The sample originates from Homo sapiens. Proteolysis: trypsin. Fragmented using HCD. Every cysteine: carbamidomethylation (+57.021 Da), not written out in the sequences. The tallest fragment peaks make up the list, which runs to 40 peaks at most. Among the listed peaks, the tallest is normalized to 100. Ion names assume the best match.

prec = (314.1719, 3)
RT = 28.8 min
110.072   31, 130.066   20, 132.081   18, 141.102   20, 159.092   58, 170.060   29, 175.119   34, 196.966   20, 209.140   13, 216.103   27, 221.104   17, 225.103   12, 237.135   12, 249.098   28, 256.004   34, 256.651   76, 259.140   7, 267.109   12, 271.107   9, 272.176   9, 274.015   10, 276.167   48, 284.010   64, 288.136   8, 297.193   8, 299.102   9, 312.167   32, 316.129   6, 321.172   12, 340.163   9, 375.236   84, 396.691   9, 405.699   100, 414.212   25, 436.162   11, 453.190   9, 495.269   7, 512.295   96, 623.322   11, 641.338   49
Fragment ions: 110.072: H immonium; 159.092: W immonium; 175.119: y1; 209.140: int(HV-CO); 237.135: int(HV); 256.651: y4^2; 259.140: y2-NH3; 267.109: int(Q[Deamidated]H); 272.176: a2; 276.167: y2; 288.136: int(WQ[Deamidated]-CO); 312.167: y5-H2O^2; 316.129: int(WQ[Deamidated]); 321.172: y5^2; 375.236: y3; 405.699: y6-NH3^2; 414.212: y6^2; 453.190: int(WQ[Deamidated]H); 495.269: y4-NH3; 512.295: y4; 623.322: y5-H2O; 641.338: y5
Peptide call: LWQ[Deamidated]HVTR
How sure: 99%
Competing matches: none
Precursor error: +1.3 ppm | Bonds covered: 6 of 6 | Protein: Oxysterol-binding protein-related protein 5 (OSBPL5, Q9H0X9) | Protein positions: 650-656 | Organism: Homo sapiens